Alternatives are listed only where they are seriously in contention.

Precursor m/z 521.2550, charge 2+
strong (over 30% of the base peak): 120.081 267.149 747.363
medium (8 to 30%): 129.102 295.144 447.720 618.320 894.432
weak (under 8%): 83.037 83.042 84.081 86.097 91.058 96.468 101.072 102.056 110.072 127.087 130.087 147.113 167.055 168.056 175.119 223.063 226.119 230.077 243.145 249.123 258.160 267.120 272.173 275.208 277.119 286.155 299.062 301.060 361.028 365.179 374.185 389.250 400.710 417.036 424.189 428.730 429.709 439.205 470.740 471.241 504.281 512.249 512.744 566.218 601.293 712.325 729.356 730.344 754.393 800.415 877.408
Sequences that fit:
1) FFENDNKK - 99%
Modified residues: none; Formula: C47H68N12O15; Calculated mass: 1040.4927 Da; Mass error: +2.6 ppm; Matched intensity: 84%; Backbone bonds with an ion: 7 of 7; Source protein: Vitellogenin domain-containing protein (WBGene00100067, A0A2A6B338); Residues: 1038-1045; Protein's organism: Pristionchus pacificus; Observed mass: 1040.495 Da; Residues the ladder does not order: none
Interpreted peaks:
84.081	K-NH3 immonium
102.056	E immonium
120.081	F immonium
129.102	y1-H2O
130.087	y1-NH3
147.113	y1
230.077	int ND
243.145	int NK
249.123	int FE-CO
267.149	a2
275.208	y2
277.119	int FE
295.144	b2
365.179	y6-H2O++
374.185	y6++
389.250	y3
424.189	b3
439.205	y7-NH3++
447.720	y7++
504.281	y4
512.249	parent-H2O++
512.744	parent-NH3++
601.293	y5-NH3
618.320	y5
729.356	y6-H2O
730.344	y6-NH3
747.363	y6
877.408	y7-NH3
894.432	y7

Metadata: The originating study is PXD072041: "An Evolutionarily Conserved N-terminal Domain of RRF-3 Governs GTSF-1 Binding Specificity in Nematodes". The study's record names Caenorhabditis briggsae and Pristionchus pacificus. Digestion enzyme: trypsin. Instrument: Q Exactive Plus; fragmentation: HCD.